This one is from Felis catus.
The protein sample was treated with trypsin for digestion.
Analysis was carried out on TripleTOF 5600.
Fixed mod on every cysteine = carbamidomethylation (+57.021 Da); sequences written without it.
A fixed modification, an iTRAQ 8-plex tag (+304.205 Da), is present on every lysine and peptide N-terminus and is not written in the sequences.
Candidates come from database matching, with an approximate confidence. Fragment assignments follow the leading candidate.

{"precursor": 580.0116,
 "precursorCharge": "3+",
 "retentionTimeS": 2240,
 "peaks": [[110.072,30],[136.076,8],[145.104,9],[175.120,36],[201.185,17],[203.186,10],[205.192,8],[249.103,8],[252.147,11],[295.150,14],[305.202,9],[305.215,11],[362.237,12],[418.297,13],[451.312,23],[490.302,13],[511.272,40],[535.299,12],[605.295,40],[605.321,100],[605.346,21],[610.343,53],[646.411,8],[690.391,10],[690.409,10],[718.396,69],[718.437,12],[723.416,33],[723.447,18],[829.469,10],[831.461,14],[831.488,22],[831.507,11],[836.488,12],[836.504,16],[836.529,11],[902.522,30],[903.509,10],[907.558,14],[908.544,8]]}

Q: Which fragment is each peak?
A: 175.120 (y1 +R), 511.272 (y4 +AQH), 610.343 (y5 +V), 723.416 (y6 +I), 836.504 (y7 +L), 907.558 (y8 +A), 362.237 (b1 +G), 490.302 (b2 +Q), 605.321 (b3 +D), 718.396 (b4 +L), 831.488 (b5 +L), 902.522 (b6 +A), 295.150 (y2-NH3), 690.409 (a4), 110.072 (immonium H), 305.215 (cleaved tag)

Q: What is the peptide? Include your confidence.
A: GQDLLALIVAQHR, probability 0.99

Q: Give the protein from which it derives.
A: Chromodomain helicase DNA binding protein 1 like (CHD1L, A0ABI8AD16), residues 724 to 736.